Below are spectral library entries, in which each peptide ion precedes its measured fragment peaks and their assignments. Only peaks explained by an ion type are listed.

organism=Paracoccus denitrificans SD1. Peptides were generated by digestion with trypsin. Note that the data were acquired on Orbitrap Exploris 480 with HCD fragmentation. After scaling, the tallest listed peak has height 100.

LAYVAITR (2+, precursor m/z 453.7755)
72.08	77	immonium V
86.10	100	immonium L/I
136.08	30	immonium Y
143.12	11	int. VA-CO
157.13	19	a2
158.09	2	y1-NH3
171.11	17	int. VA
175.12	18	y1
185.13	14	b2
235.14	10	int. YV-CO
259.14	2	y2-NH3
263.14	3	int. YV
334.18	2	int. AYV
348.19	4	b3
389.25	4	y3
460.29	22	y4
559.36	14	y5
722.42	21	y6
P(correct): 0.99